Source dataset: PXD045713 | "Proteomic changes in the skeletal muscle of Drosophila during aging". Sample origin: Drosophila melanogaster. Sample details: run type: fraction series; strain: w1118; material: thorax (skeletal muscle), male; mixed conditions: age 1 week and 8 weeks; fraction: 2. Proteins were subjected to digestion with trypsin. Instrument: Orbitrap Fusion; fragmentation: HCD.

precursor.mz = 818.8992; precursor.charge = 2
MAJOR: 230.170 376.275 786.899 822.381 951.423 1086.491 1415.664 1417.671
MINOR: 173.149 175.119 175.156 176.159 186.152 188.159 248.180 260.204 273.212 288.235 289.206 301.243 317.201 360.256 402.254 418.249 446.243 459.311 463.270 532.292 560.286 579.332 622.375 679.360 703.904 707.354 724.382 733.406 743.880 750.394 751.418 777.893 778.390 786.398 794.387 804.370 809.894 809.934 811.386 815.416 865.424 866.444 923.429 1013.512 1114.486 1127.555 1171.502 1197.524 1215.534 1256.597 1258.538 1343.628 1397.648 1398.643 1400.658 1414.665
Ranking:
1) [TMT6plex]-SENFDEYM[Oxidation]K[TMT6plex] (confident)
Modified residues: a TMT 6/10/11-plex tag on the N-terminus, oxidation on M8 and a TMT 6/10/11-plex tag on K9
Calculated monoisotopic mass: 1635.7856 Da
Mass error: -1.1 ppm
Intensity explained: 73%
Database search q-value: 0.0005
Source protein: Fatty acid-binding protein, muscle (fabp, Q8INK3)
Location: 13-21
Taxon: Drosophila melanogaster
Peak assignments:
* 786.90 = parent-CH4SO 2+
* 230.17 = intact tag
* 822.38 = b5
* 1086.49 = a7
* 951.42 = b6
* 376.28 = y1
* 751.42 = y4-CH4SO
* 446.24 = b2
* 459.31 = y2-CH4SO
* 1114.49 = b7
* 622.38 = y3-CH4SO
* 560.29 = b3
* 317.20 = b1
* 679.36 = a4
* 923.43 = a6
* 418.25 = a2
* 866.44 = y5-CH4SO
* 707.35 = b4
* 289.21 = a1
* 1013.51 = y6-CH4SO
* 1127.56 = y7-CH4SO
* 532.29 = a3
* 1197.52 = b8-CH4SO
* 1256.60 = y8-CH4SO
* 815.42 = y4
* 804.37 = b5-H2O
* 809.89 = parent-H2O 2+
* 794.39 = a5